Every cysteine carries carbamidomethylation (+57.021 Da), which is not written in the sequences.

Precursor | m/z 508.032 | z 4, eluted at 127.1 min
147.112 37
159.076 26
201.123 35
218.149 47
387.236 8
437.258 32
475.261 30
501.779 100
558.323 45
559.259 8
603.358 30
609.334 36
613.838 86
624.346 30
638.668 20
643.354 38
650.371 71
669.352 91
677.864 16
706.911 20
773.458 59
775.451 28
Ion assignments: y(4) = 475.261, y(5) +K = 603.358, y(7) +GI = 773.458, y(7) 2+ = 387.236, y(12) 2+ = 650.371, y(13) 2+ +L = 706.911, y(17) 3+ = 624.346, y(18) 3+ +G = 643.354, b(2) +TG = 159.076
Possible peptides:
* TGNTDKLGLENIGIKVNSR	very likely, 90%
Modified residues: none | Calculated monoisotopic mass: 2028.0964 Da | Explained intensity: 35% | From protein: Soluble pyridine nucleotide transhydrogenase (sthA, Q88KY8) | Precursor neutral mass: 2028.099 Da | Stretches of unproven order: N3-K6, G8-I12, G13-I14, V16-R19

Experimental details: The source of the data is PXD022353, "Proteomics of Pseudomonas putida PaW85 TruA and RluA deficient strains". The sample analysed here came from Pseudomonas putida KT2440. The sample: strain: PaW85 (KT2440 isogenic); material: whole cells; genotype: truA deletion; medium: M9 glucose + casamino acids; time: mid-log phase. Digestion was done with trypsin. Acquisition was done on LTQ Orbitrap XL.